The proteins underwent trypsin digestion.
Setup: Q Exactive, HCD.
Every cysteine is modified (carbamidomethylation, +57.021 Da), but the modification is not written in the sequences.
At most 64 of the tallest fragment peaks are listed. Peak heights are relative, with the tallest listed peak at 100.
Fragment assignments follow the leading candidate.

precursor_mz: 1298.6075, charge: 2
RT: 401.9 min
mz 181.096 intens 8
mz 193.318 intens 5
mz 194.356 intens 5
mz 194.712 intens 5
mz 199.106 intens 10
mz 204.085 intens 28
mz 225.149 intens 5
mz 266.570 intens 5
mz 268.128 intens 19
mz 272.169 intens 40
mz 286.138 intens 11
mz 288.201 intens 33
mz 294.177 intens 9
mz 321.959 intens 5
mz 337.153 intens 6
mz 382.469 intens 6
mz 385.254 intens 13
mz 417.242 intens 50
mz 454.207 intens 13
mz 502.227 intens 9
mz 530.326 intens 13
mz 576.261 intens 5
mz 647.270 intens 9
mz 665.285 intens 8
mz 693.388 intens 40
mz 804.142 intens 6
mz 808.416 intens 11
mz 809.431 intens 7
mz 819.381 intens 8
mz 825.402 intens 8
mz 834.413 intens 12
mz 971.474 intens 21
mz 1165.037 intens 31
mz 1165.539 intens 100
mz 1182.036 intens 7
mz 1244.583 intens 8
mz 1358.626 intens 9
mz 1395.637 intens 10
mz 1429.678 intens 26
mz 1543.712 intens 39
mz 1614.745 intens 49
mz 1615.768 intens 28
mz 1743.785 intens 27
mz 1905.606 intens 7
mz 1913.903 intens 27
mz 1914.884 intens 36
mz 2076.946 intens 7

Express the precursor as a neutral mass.
2595.200 Da. Working: subtract the proton mass 1.00728 from the m/z, then multiply by 2.

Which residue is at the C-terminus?
It is arginine (R).

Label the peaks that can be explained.
internal PT-H2O (181.096); internal PT (199.106); internal SPT-H2O (268.128); internal SPT (286.138); y2 (288.201); y3 (417.242); b5-H2O (502.227); y4 (530.326); b6-H2O (665.285); y5 (693.388); y6 (808.416); y7 (971.474); y9 (1244.583); y10 (1358.626); y11 (1429.678); y12 (1543.712); y13 (1614.745); y14 (1743.785); y16 (1913.903); y17 (2076.946)

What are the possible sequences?
FSPTSYGLEANANCIYDYIELR (0.99)

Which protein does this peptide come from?
Cubilin (TRIADDRAFT_53561, B3RPJ1, Trichoplax adhaerens), residues 2933 to 2954.

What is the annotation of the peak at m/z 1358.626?
The peak at m/z 1358.626 comes from y10, that is, the last 10 residues (NCIYDYIELR), charge 1+.

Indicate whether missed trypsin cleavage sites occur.
Missed cleavages: none.

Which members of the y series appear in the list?
y2, y3, y4, y5, y6, y7, y9, y10, y11, y12, y13, y14, y16 and y17.